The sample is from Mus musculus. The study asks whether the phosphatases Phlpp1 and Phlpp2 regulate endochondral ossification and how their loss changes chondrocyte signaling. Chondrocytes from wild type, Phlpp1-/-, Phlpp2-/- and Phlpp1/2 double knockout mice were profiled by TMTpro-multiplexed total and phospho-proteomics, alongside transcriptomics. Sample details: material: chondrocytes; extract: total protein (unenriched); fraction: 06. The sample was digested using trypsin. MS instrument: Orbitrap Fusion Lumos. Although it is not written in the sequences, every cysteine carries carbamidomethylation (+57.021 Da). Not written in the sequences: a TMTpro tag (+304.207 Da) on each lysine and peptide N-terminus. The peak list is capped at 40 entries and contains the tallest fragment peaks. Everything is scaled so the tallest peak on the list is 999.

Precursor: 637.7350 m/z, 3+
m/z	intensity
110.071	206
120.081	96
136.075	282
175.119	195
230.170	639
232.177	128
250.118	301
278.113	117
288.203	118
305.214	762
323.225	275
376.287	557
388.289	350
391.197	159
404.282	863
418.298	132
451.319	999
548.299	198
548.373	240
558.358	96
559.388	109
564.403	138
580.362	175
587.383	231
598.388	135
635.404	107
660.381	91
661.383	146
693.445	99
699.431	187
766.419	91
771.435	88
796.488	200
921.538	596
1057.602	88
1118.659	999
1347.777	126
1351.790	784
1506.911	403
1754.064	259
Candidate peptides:
1. VPGKPMIEK	0.99
Mods: only the fixed ones
Elemental formula: C69[13C]21H154N14[15N]6O21S
Calculated mass: 1910.1845 Da
Error: -0.7 ppm
Explained intensity: 37%
Backbone bonds with an ion: 6 of 8
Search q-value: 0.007
Source protein: Transport and Golgi organization protein 1 homolog (Mia3, Q8BI84)
Protein positions: 344-352
Protein's organism: Mus musculus
Neutral mass: 1910.183 Da
Order taken from the database: P2-G3, P5-M6
Ion assignments: 451.319 (y1); 404.282 (b1); 305.214 (cleaved tag); 921.538 (y5); 376.287 (a1); 587.383 (internal-PGK); 580.362 (y2); 693.445 (y3); 558.358 (b3)